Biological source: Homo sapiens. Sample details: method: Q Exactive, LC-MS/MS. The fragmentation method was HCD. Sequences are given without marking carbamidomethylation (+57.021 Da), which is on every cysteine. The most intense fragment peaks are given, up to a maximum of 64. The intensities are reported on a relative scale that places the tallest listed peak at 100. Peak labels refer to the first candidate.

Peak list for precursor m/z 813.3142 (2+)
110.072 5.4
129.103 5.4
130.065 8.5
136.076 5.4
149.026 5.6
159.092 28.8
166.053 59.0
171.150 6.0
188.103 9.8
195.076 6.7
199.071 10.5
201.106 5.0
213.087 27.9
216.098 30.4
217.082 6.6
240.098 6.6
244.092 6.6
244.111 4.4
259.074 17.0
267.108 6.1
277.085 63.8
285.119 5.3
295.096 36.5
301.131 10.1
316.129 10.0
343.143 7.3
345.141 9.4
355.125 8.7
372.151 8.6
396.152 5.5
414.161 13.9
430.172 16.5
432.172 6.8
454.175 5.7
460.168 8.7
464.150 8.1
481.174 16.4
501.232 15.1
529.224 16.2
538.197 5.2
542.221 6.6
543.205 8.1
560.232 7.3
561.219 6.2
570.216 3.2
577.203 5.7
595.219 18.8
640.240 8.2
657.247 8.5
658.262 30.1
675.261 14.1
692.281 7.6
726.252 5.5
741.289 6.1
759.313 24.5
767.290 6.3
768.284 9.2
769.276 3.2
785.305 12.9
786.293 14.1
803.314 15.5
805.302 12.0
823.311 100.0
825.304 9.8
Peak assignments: y1 +M(ox) at 166.053; y2 +E at 295.096; y3 +W at 481.174; y4 +G at 538.197; y5 +G at 595.219; y6 +M at 726.252; y7 +P at 823.311; b2 +NT at 216.098; b4 +SE at 432.172; b5 +Q at 560.232; b6 +D at 675.261; b7 +Q at 803.314; y2-H2O at 277.085; y5-H2O at 577.203; y7-CH4SO at 759.313; y7-H2O at 805.302; b2-NH3 at 199.071; b3-H2O at 285.119; b4-H2O at 414.161; b5-H2O at 542.221; b5-NH3 at 543.205; b6-H2O at 657.247; b7-H2O at 785.305; b7-NH3 at 786.293; a2 at 188.103; int(SE) at 217.082; int(QD) at 244.092; int(GGW) at 301.131; int(WE) at 316.129; int(PMGG) at 343.143; int(SEQ) at 345.141; int(QDQ) at 372.151; int(GGWE) at 430.172; int(SEQD) at 460.168; int(PMGGW) at 529.224; int(PMGGWE) at 658.262; immonium W at 159.092
Top hit: NTSEQDQPMGGWEM(ox) (very strong)
Modified residues: oxidation on M14; Elemental formula: C65H96N18O27S2; Precursor error: +0.3 ppm; Matched intensity: 76%; Taxon: Homo sapiens; Stretches of unproven order: N1-T2, S3-E4